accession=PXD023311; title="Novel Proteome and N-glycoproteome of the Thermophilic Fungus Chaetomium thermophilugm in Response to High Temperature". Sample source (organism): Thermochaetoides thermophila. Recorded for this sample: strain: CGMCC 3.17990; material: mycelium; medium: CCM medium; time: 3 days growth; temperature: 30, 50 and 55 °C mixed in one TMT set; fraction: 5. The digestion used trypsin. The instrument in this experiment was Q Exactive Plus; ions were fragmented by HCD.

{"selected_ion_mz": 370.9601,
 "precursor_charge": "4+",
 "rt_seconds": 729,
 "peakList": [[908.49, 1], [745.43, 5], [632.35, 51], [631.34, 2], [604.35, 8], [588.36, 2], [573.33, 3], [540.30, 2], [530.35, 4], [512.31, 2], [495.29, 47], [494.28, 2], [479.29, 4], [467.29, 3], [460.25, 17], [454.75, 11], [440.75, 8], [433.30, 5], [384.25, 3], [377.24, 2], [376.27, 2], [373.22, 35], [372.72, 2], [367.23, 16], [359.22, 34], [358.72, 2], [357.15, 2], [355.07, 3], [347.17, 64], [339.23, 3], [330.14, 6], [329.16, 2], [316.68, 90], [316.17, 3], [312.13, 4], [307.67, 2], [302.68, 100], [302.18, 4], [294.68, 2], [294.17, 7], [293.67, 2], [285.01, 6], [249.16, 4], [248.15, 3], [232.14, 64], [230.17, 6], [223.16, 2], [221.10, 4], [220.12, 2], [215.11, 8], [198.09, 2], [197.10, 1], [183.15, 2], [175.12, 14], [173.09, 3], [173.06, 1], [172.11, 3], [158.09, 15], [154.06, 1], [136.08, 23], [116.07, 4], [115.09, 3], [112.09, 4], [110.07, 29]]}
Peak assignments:
175.12: y1 +R
232.14: y2 +G
347.17: y3 +D
460.25: y4 +I
573.33: y5 +I
367.23: b1 +[+229.1629]-H
495.29: b2 +Q
248.15: b2^2
632.35: b3 +H
316.68: b3^2
745.43: b4 +I
373.22: b4^2
908.49: b5 +Y
454.75: b5^2
158.09: y1-NH3
215.11: y2-NH3
329.16: y3-H2O
330.14: y3-NH3
307.67: b3-H2O^2
339.23: a1
467.29: a2
604.35: a3
173.06: internal DG
110.07: immonium H
112.09: immonium R-NH3
136.08: immonium Y
230.17: cleaved tag
Putative peptide: [+229.1629]-HQHIYIIDGR
ID confidence: firm
Bonds covered: 9 of 9; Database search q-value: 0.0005; Taxon: Chaetomium thermophilum; Observed mass: 1479.811 Da